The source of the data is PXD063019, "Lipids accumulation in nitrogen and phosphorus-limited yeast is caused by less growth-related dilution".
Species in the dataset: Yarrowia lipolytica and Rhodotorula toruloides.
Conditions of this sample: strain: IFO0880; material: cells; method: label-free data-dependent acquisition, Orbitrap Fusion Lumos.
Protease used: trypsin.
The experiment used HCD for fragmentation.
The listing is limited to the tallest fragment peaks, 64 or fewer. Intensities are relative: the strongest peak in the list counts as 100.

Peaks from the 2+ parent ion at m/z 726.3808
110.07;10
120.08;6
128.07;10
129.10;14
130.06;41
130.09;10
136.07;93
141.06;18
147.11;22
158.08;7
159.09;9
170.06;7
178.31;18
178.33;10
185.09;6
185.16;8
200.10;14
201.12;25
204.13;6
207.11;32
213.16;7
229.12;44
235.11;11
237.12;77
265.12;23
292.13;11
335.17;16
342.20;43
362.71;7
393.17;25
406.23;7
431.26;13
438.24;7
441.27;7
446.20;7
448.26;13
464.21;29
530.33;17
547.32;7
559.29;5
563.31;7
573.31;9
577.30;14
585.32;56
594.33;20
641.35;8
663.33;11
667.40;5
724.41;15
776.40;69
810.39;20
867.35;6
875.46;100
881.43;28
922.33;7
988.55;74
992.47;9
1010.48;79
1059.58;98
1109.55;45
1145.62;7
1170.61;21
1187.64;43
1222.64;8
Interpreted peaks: {"129.10": "y1-H2O", "130.09": "y1-NH3", "136.07": "imm(Y)", "147.11": "y1", "185.16": "int LV-CO", "200.10": "int QA", "213.16": "int LV", "237.12": "a2", "265.12": "b2", "292.13": "int YQ", "335.17": "y3", "393.17": "b3", "438.24": "y8++", "446.20": "b4-H2O", "448.26": "y4", "464.21": "b4", "547.32": "y5", "559.29": "b5-H2O", "577.30": "b5", "585.32": "y11-H2O++", "594.33": "y11++", "776.40": "y7", "875.46": "y8", "988.55": "y9", "1059.58": "y10", "1170.61": "y11-NH3", "1187.64": "y11"}
Call: TYQALVNDVLGMK
Chance of being right: 99%
Mods: none | Elemental formula: C64H106N16O20S | Calculated monoisotopic mass: 1450.7490 Da | Precursor neutral mass: 1450.747 Da | Specificity: one end was not made by the enzyme